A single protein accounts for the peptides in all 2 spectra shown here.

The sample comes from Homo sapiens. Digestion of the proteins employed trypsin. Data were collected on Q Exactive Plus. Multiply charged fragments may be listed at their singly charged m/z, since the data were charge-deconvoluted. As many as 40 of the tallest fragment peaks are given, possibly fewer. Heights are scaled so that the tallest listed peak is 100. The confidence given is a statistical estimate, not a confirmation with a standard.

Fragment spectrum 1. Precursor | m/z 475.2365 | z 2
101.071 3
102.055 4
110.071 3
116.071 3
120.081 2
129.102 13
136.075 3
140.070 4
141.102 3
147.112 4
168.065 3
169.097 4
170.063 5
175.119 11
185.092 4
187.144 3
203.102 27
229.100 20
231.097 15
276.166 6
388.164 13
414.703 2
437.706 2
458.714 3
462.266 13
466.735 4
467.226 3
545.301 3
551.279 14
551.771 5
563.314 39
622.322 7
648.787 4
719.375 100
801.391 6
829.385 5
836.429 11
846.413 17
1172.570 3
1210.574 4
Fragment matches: 102.055 imm E, 129.102 y(1)-18, 141.102 internal PA-28, 147.112 y(1), 169.097 internal PA, 203.102 a(2), 231.097 b(2), 622.322 y(6), 719.375 y(7)
Peptide: TEPAMATTK
Estimated probability: 99%

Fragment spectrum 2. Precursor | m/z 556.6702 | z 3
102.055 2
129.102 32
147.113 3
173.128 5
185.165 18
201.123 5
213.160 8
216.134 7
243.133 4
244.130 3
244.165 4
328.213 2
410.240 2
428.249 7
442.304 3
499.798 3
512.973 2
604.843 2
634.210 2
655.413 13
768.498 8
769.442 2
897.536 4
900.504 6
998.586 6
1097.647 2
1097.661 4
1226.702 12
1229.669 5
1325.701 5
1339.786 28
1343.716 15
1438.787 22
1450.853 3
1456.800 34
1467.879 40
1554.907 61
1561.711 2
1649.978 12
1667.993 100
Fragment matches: 102.055 imm E, 129.102 y(1)-18, 147.113 y(1), 173.128 a(2), 185.165 internal IV-28, 201.123 b(2), 213.160 internal IV, 216.134 internal SK, 243.133 internal LE, 244.165 y(2), 328.213 y(6)(2+), 410.240 y(4)-18, 428.249 y(4), 442.304 b(4), 499.798 y(9)(2+), 604.843 y(11)-18(2+), 655.413 y(6), 768.498 y(7), 769.442 y(14)-17(2+), 897.536 y(8), 900.504 b(8), 998.586 y(9), 1097.661 y(10), 1226.702 y(11), 1339.786 y(12), 1450.853 y(13)-17, 1467.879 y(13), 1554.907 y(14), 1667.993 prec
Peptide: ISKLEVTEIVKPSPK
Estimated probability: 99%

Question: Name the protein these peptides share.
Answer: E3 ubiquitin-protein ligase RBBP6 (RBBP6, Q7Z6E9).